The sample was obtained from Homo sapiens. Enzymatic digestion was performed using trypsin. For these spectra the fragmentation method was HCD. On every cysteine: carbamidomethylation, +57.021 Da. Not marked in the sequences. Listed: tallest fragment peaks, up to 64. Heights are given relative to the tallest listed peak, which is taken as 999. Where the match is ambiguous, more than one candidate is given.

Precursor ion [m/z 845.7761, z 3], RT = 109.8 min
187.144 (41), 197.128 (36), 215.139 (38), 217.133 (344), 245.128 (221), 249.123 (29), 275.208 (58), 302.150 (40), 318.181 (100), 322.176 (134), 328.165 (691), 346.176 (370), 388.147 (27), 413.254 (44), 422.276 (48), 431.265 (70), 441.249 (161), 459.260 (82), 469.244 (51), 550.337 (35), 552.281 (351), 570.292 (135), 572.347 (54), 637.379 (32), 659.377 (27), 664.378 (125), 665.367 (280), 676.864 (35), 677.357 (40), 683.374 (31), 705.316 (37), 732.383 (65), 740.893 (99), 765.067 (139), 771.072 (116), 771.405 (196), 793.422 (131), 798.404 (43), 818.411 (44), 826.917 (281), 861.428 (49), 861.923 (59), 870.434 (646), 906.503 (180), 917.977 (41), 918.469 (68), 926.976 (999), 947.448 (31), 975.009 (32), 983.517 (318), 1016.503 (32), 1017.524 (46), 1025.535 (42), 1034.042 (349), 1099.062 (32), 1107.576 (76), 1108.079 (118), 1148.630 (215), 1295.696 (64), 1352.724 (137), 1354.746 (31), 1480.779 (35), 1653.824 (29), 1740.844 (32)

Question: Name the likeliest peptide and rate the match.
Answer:
- [-17.0265]-QIPFTILSGDQGFLELENQFKK - high, 99%

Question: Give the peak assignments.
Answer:
187.144 internal TI-CO
197.128 a2
215.139 internal TI
217.133 internal PF-CO
245.128 internal PF
249.123 internal FT
275.208 y2
318.181 internal GFL
322.176 b3
328.165 internal PFT-H2O
346.176 internal PFT
388.147 internal SGDQ
422.276 y3
441.249 a4
459.260 internal IPFT
469.244 b4
550.337 y4
552.281 b5-H2O
570.292 b5
572.347 internal PFTIL
659.377 internal PFTILS
664.378 y5
665.367 b6-H2O
676.864 y11++
683.374 b6
732.383 y12-NH3++
740.893 y12++
771.072 y20+++
771.405 y20+++ 13C
793.422 y6
798.404 y13++
818.411 y14-NH3++
826.917 y14++
861.428 y15-H2O++
861.923 y15-NH3++
870.434 y15++
906.503 y7
917.977 y16-H2O++
918.469 y16-NH3++
926.976 y16++
975.009 y17-NH3++
983.517 y17++
1025.535 y18-NH3++
1034.042 y18++
1099.062 y19-NH3++
1107.576 y19++
1108.079 y19++ 13C
1148.630 y9
1295.696 y10
1352.724 y11
1480.779 y12